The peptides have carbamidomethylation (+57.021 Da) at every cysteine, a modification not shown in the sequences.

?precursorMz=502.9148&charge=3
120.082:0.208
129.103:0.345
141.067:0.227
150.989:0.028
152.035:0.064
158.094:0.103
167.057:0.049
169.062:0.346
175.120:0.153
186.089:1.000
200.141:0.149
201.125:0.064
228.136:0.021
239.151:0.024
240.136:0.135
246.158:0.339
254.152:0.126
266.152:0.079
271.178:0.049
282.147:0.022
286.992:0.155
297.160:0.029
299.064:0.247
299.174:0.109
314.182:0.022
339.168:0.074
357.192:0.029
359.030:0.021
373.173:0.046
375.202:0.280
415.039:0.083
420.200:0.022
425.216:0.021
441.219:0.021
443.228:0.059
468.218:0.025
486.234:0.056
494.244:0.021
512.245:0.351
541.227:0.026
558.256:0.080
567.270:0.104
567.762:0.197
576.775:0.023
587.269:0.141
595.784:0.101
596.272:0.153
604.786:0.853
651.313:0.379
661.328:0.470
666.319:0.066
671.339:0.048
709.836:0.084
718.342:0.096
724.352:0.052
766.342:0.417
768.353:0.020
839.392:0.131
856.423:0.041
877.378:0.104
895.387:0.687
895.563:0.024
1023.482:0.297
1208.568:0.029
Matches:
1. ANIGQKEDFEEAR | 99%
PTMs: none
Explained intensity: 77%
Taxon: Homo sapiens
Measured neutral mass: 1505.723 Da
Residues whose order the peaks leave open: A1-N2, G4-Q5, F9-E10
Peak annotations:
120.082 → immonium F
158.094 → a2
169.062 → b2-17
175.120 → y1
186.089 → b2
200.141 → internal-NI-28
228.136 → internal-NI
246.158 → y2
271.178 → a3
282.147 → b3-17
299.174 → b3
339.168 → b4-17
357.192 → y3-18
373.173 → internal-KED
375.202 → y3
420.200 → b8-17^2
441.219 → y11^3
443.228 → internal-GQKE
486.234 → y4-18
512.245 → y8^2
558.256 → b10-17^2
567.270 → y9-18^2
567.762 → y9-17^2
595.784 → y10-18^2
596.272 → y10-17^2
604.786 → y10^2
651.313 → y5
661.328 → y11^2
709.836 → y12-17^2
766.342 → y6
839.392 → b8-17
856.423 → b8
877.378 → y7-18
895.387 → y7
1023.482 → y8
1208.568 → y10

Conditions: Sample: Homo sapiens. Note that fragmentation was by HCD.